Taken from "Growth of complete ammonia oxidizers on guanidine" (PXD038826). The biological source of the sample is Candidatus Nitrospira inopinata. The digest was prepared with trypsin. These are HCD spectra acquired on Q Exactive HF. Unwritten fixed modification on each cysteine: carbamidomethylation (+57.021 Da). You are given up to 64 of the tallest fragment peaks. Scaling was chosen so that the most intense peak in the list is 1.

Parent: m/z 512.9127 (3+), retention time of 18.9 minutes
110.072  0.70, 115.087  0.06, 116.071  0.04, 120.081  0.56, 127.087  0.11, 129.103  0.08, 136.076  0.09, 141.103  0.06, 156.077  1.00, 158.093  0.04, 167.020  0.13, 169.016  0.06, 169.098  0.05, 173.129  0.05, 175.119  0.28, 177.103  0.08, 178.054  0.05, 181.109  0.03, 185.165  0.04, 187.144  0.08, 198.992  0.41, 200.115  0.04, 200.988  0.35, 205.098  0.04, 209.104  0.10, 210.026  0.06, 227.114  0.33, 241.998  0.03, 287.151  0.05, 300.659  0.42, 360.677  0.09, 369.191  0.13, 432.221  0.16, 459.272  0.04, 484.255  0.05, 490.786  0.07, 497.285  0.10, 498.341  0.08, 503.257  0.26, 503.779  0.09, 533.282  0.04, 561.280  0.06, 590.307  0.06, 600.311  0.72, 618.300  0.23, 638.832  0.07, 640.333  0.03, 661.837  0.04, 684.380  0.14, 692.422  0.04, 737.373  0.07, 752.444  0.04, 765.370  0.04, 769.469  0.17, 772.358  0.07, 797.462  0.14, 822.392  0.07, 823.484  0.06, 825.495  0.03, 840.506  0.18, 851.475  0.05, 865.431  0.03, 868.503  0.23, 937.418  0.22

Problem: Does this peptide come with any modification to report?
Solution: No modification to report.

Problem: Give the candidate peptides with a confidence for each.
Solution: FREQGFGDPAQER
ID confidence: high

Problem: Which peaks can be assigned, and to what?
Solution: 120.08 -> imm(F), 158.09 -> y1-NH3, 175.12 -> y1, 287.15 -> b2-NH3, 300.66 -> y5(2+), 432.22 -> y3, 503.26 -> y4, 533.28 -> a4, 561.28 -> b4, 590.31 -> a5, 600.31 -> y5, 618.30 -> b5, 737.37 -> a6, 765.37 -> b6, 772.36 -> y7, 822.39 -> b7, 937.42 -> b8